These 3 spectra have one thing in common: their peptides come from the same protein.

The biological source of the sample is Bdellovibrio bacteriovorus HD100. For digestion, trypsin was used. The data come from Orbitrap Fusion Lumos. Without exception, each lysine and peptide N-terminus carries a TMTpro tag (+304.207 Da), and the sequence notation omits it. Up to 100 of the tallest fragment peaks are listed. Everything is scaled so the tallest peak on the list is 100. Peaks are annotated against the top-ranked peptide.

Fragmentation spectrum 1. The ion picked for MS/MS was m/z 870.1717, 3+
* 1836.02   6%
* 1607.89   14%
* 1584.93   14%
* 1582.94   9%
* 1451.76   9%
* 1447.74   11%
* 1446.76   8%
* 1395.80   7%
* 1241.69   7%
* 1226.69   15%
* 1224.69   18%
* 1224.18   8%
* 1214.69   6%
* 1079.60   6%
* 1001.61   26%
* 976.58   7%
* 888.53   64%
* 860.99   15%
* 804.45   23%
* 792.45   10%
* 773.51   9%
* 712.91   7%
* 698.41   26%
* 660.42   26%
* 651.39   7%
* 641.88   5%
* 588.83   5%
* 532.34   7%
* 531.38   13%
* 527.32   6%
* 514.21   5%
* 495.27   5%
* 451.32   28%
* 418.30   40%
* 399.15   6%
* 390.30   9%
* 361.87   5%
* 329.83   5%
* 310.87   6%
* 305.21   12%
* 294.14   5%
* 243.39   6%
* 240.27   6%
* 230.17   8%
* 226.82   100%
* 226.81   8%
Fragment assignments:
451.32 → y(1)+
1395.80 → y(6)+
698.41 → y(6)++
1607.89 → y(8)+
804.45 → y(8)++
860.99 → y(9)++
1836.02 → y(10)+
418.30 → b(1)+
531.38 → b(2)+
660.42 → b(3)+
773.51 → b(4)+
888.53 → b(5)+
1001.61 → b(6)+
1079.60 → b(13)++
390.30 → a(1)+
399.15 → int(PDGE)
305.21 → intact tag
Possible peptides:
1. ILELDIPDGEYYKK - 99%

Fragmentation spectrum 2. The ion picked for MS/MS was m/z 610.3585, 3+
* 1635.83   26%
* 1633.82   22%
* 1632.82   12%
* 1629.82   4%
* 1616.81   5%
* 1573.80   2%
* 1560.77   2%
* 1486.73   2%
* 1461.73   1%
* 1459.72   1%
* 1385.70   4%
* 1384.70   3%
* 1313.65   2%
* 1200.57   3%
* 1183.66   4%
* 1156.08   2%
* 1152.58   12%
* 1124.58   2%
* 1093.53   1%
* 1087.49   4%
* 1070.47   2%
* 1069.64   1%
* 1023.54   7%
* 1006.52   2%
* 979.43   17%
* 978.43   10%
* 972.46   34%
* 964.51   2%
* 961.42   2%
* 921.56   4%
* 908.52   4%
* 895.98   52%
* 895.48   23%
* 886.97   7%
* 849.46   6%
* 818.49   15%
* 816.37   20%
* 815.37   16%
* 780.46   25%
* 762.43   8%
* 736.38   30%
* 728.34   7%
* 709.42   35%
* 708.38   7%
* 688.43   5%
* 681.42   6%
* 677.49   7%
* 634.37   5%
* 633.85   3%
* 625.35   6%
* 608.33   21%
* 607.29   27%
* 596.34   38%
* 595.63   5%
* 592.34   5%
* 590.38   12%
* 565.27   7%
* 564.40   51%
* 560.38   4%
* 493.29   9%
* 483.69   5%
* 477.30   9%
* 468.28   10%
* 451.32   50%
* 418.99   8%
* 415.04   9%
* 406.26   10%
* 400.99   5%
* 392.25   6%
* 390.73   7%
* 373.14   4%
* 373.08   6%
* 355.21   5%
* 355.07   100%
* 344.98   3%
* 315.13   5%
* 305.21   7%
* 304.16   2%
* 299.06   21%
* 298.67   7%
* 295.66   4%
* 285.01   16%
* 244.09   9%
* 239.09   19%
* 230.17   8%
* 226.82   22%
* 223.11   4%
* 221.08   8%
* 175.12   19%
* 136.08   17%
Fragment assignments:
451.32 → y(1)+
564.40 → y(2)+
677.49 → y(3)+
921.56 → y(5)+
468.28 → b(1)+
596.34 → b(2)+
709.42 → b(3)+
780.46 → b(4)+
908.52 → b(5)+
1023.54 → b(6)+
1152.58 → b(7)+
1006.52 → b(6)-NH3+
681.42 → a(3)+
315.13 → int(AQD)
373.14 → int(QDE)
136.08 → immonium Y
305.21 → intact tag
Possible peptides:
1. YQLAQDEIIK - 99%

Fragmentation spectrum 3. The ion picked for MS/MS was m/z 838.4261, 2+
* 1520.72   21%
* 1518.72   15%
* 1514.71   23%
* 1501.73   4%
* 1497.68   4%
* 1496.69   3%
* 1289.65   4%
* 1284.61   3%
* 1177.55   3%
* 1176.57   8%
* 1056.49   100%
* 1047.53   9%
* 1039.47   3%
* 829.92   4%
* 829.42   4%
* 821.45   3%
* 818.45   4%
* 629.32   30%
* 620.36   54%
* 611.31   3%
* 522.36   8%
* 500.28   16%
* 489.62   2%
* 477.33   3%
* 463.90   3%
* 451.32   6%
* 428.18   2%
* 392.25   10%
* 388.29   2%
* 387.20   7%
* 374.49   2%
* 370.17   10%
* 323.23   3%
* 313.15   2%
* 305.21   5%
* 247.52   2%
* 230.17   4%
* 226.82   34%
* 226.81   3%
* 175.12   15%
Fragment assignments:
175.12 → y(1)+
387.20 → y(3)+
500.28 → y(4)+
629.32 → y(5)+
1056.49 → y(9)+
1284.61 → y(11)+
392.25 → b(1)+
620.36 → b(3)+
818.45 → b(5)+
1047.53 → b(7)+
1176.57 → b(8)+
1289.65 → b(9)+
1501.73 → b(11)+
370.17 → y(3)-NH3+
611.31 → y(5)-H2O+
1039.47 → y(9)-NH3+
477.33 → a(2)+
829.42 → parent-H2O++
313.15 → int(PTN)
428.18 → int(DPTN)
305.21 → intact tag
829.92 → parent-H2O++ 13C
Possible peptides:
1. SLDPTNDELPDR - 99%

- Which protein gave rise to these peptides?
  FHA domain-containing protein (Bd0474, Q6MQJ2).

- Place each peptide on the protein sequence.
  YQLAQDEIIK (389-398), SLDPTNDELPDR (595-606), ILELDIPDGEYYKK (650-663).

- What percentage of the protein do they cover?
  Residue count: 36 covered of 674 total (5%).